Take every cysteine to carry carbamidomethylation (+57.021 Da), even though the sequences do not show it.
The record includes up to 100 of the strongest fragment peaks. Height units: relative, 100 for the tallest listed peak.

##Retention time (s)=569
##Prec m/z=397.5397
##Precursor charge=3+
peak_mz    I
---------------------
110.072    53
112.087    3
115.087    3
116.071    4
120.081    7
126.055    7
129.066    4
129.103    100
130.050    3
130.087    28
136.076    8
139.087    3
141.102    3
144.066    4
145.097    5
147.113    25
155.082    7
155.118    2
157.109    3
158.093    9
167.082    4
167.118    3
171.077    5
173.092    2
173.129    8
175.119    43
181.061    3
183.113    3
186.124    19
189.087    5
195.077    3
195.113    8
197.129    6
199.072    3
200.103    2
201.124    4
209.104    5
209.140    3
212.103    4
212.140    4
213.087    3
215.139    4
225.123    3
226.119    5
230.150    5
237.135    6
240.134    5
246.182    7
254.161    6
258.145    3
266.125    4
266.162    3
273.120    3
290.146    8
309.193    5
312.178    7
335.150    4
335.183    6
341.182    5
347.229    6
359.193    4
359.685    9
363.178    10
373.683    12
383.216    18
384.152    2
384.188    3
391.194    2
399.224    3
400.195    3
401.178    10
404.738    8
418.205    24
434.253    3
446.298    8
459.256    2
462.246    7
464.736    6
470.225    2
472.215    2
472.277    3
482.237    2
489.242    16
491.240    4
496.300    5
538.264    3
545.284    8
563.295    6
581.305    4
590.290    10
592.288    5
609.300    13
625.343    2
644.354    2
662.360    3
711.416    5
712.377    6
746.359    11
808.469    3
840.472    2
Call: TKELETAQDR
Match confidence: 99%
Close rivals: -
Elemental formula: C48H83N15O20
Matched intensity: 21%
Backbone bonds with an ion: 9 of 9
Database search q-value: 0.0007
From protein: Nucleoprotein TPR (Tpr, F6ZDS4)
Location: 170-179
Protein's organism: Mus musculus
Measured neutral mass: 1189.597 Da
Order taken from the database: none
Matched peaks: Imm-R-NH3 = 112.087; y1-H2O = 157.109; y1-NH3 = 158.093; y1 = 175.119; b2-H2O = 212.140; b2 = 230.150; y2-NH3 = 273.120; y2 = 290.146; b3-H2O = 341.182; b3 = 359.193; y3-H2O = 400.195; y3-NH3 = 401.178; y3 = 418.205; y4-NH3 = 472.215; b4 = 472.277; y4 = 489.242; y9 2+ = 545.284; y5 = 590.290
Probably mixed in: DTHKSEIAHR/3 at m/z 398.54, with y2 = 312.178; y3 = 383.216; b4 = 482.237; y4 = 496.300; y5 = 625.343; y6 = 712.377; y7 = 840.472

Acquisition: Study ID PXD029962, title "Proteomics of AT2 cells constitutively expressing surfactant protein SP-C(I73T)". The origin of the sample is Mus musculus. Experimental condition: strain: C57BL/6J; material: isolated lung alveolar type 2 cells; genotype: wild type (WT/CreERT). Proteins were proteolysed with trypsin. Mass spectrometer: Q Exactive HF. Fragmentation method: HCD.